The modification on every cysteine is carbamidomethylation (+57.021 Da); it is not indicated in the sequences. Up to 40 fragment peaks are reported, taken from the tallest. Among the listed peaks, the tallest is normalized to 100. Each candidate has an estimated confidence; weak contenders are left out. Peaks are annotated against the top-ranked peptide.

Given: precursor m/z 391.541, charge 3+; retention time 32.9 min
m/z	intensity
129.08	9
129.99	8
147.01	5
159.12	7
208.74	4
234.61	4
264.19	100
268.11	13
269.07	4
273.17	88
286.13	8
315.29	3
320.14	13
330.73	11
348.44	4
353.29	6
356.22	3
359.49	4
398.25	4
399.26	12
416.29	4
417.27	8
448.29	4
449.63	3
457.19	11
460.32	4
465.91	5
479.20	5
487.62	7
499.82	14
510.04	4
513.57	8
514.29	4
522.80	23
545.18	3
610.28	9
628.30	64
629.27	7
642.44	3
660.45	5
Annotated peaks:
147.01  y_1
416.29  y_3
273.17  y_4²⁺
660.45  y_5
330.73  y_5²⁺
628.30  b_5
457.19  b_7²⁺
129.08  y_1-H2O
399.26  y_3-NH3
610.28  b_5-H2O
513.57  b_8²⁺ or b_4
159.12  Imm-W
629.27  b_5 iso1
Putative peptide: (-17.03)-QSWKDERLK
Probability correct: 99%
Lower-ranked matches: none close
Formula: C52H81N15O16 | Organism: Mus musculus | Residues whose order the peaks leave open: Q1-K4

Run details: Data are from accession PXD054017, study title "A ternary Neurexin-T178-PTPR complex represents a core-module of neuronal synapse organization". Species in the dataset: Mus musculus and Rattus norvegicus. Experimental condition: material: brain membrane fraction; treatment: affinity purification with anti-GBRA1; method: Orbitrap Elite, CID top10. Enzymatic digestion was performed using trypsin. Fragments were measured at unit resolution, so match them within 0.5 m/z.